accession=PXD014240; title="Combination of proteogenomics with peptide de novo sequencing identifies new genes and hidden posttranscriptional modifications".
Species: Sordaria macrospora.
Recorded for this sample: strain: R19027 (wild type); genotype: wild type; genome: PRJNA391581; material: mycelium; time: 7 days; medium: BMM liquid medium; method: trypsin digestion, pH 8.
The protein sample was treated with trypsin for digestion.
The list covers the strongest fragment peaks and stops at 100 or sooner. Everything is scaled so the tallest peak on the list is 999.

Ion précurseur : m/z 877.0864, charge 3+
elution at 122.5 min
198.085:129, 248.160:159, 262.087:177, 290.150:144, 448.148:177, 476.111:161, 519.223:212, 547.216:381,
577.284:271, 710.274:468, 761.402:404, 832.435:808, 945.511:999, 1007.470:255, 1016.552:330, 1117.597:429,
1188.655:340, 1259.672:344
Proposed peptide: NM[+15.9949]ADVYPSLSEM[+15.9949]AATALAALEEATK (0.99)
Calculated mass: 2628.2299 Da
Precursor error: +2.8 ppm
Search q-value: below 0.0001
Protein's organism: Sordaria macrospora
Observed mass: 2628.237 Da
Annotation: y9 945.511; y8 832.435; b6 710.274; y11 1117.597; y7 761.402; b5 547.216; y13 1259.672; y12 1188.655; y10 1016.552; y5 577.284; b9 1007.470; a5 519.223; b4 448.148; b2 262.087; y2 248.160; b2-CH4SO 198.085